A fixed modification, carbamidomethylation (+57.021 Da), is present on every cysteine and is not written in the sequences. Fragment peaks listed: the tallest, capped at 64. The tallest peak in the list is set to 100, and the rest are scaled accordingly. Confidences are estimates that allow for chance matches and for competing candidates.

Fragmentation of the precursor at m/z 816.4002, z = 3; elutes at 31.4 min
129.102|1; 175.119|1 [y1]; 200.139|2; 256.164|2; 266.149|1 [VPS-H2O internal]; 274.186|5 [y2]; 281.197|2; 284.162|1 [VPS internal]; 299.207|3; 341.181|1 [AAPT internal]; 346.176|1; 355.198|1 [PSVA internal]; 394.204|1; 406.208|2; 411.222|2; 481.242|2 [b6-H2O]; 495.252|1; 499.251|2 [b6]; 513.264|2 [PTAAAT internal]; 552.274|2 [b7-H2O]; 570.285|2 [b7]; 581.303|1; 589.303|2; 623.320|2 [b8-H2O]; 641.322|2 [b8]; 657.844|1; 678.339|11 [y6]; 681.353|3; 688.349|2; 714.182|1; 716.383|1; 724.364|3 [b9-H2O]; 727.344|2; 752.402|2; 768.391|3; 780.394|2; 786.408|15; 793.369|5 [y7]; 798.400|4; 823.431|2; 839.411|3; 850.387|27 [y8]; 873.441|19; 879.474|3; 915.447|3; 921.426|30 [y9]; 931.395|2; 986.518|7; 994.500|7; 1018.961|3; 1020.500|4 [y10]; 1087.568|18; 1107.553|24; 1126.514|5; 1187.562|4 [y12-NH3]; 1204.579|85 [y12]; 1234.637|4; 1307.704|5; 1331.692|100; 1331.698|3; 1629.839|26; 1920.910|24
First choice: SAAPTAAATSVSEVPSVAGDSTTDVR 0.90
Mods: none | Calculated mass: 2446.1823 Da | Matched intensity: 38% | Cleavages seen: 11 of 25 | From protein: Uncharacterized protein (CHLRE_03g196900v5, A8IWT7) | Protein's organism: Chlamydomonas reinhardtii | Residues the ladder does not order: S1-A6, T9-V14, P15-S16, S21-D24

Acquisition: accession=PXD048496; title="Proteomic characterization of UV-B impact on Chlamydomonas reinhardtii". The sample was prepared from Chlamydomonas reinhardtii. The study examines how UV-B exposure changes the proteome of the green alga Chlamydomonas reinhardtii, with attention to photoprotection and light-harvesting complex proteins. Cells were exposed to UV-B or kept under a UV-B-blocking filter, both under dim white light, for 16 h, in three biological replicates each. Recorded for this sample: material: cells, membrane-enriched pellet; treatment: UV-B; time: 16 h; medium: High Salt Medium. Peptides were generated by digestion with trypsin. Instrument | Q Exactive HF.